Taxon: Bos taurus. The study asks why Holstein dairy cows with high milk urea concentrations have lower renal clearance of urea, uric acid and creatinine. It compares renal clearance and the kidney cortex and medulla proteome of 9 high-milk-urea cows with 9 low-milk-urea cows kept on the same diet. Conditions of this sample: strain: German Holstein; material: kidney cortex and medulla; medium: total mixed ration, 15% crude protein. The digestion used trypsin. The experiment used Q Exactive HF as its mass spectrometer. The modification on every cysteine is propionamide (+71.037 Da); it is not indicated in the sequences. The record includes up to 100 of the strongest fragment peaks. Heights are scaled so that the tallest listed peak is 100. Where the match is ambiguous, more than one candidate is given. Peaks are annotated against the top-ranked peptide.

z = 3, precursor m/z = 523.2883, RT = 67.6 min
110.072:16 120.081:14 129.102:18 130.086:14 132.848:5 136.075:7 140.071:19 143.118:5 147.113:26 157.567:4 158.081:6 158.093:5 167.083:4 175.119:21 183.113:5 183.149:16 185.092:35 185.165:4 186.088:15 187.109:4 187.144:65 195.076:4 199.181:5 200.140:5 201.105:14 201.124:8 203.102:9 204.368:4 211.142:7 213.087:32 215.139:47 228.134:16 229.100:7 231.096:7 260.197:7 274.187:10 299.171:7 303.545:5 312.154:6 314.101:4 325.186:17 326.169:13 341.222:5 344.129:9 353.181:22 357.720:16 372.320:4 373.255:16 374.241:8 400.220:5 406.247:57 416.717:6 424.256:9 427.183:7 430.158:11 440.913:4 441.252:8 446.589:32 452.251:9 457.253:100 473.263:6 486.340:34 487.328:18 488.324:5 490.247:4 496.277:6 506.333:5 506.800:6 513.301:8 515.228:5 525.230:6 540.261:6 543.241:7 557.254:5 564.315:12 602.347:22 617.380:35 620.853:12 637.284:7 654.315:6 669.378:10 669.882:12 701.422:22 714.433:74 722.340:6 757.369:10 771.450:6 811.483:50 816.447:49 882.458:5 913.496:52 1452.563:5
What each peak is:
y1 175.12
y2 274.19
y3 373.26
y4 486.34
y5 617.38
y6 714.43
y6++ 357.72
y7 811.48
y7++ 406.25
b2 215.14
b5 513.30
b7 757.37
y1-NH3 158.09
b4-H2O 424.26
b5-NH3 496.28
a2 187.14
int. INA 299.17
int. NAED 430.16
int. PMIV 441.25
Leading candidate: TLINAEDPPMIVVR
How sure: confident, 99%
Chemical formula: C69H118N18O21S
Calculated mass: 1566.8440 Da
Precursor error: -0.6 ppm
Taxon: Bos taurus
Measured neutral mass: 1566.843 Da
Order not fixed by the main ion series: T1-L2, I3-A5, E6-D7